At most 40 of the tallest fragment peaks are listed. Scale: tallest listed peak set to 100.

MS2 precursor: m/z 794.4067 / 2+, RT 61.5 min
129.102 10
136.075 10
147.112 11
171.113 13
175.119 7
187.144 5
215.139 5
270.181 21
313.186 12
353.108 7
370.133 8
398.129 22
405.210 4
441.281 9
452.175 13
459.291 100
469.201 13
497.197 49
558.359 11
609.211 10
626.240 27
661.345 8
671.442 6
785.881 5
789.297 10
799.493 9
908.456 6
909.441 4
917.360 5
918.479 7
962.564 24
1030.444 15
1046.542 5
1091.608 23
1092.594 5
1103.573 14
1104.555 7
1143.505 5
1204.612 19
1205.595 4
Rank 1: [-17.0265]-QDGNVEYQLVPSKK (99%)
Modifications: cyclisation to pyroglutamate on the N-terminus; Elemental formula: C70H110N18O24; Monoisotopic mass: 1586.7940 Da; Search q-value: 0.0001; Observed mass: 1586.799 Da; Residues the ladder does not order: Q1-N4, P11-K13
Fragment annotation:
y1-H2O: 129.10
Y immonium: 136.08
y1: 147.11
internal-PSK: 313.19
a4: 370.13
b4: 398.13
internal-YQL: 405.21
y4-H2O: 441.28
y4: 459.29
a5: 469.20
b5: 497.20
y5: 558.36
b6-NH3: 609.21
b6: 626.24
y6: 671.44
precursor-NH3++: 785.88
b7: 789.30
y7: 799.49
b8: 917.36
y8: 962.56
b9: 1030.44
y9: 1091.61

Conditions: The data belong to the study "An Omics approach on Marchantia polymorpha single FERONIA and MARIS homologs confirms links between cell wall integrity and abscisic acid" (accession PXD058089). Material from Marchantia polymorpha was analysed. Recorded for this sample: run type: fraction series; material: thallus with rhizoids; pooled conditions: Tak-1, Tak-2, Mpfer-1, Mpmri-1; extract: strong cation exchange fractionation; fraction: SCX fraction 5. The protease used was trypsin. Mass spectrometer Q Exactive Plus, fragmentation HCD.